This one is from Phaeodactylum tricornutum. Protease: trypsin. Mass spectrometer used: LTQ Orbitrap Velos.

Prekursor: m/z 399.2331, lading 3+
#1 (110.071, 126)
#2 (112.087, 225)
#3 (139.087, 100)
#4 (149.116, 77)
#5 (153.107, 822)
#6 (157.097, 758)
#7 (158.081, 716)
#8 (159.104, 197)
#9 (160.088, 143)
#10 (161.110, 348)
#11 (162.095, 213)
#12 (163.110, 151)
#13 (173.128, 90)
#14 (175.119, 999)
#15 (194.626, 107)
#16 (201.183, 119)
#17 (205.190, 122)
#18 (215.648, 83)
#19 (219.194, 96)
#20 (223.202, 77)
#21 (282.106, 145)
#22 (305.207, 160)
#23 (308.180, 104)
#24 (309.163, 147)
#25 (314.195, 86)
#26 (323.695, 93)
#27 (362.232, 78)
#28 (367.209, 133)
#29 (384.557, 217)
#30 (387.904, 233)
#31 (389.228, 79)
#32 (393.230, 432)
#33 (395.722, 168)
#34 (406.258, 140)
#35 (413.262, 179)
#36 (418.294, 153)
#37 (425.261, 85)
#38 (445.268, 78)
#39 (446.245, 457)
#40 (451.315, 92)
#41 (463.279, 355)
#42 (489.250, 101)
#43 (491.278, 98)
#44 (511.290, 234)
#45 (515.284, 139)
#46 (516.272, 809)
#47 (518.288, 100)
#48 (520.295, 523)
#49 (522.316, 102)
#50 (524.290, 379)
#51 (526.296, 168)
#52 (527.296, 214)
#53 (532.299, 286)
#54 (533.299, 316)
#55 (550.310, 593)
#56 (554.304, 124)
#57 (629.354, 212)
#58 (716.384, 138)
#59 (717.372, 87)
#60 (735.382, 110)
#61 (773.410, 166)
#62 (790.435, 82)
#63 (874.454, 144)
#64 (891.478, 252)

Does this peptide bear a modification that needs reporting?
Yes. Reportable: an iTRAQ 8-plex tag on the N-terminus.

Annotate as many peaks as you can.
112.087 = imm R-NH3 | 175.119 = y1 | 215.648 = y3 2+ | 314.195 = y2-NH3 | 323.695 = y5 2+ | 367.209 = y6 2+ | 393.230 = precursor-H2O 3+ | 395.722 = y7 2+ | 406.258 = b1 | 413.262 = y3-NH3 | 445.268 = b2-H2O | 463.279 = b2 | 511.290 = b7 2+ | 515.284 = y4-H2O | 516.272 = y4-NH3 | 522.316 = a3 | 532.299 = b3-H2O | 533.299 = y4 | 550.310 = b3 | 629.354 = y5-NH3 | 716.384 = y6-NH3 | 773.410 = y7-NH3 | 790.435 = y7

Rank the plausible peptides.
{"(itraq8)-TGSLCVRR": 0.99}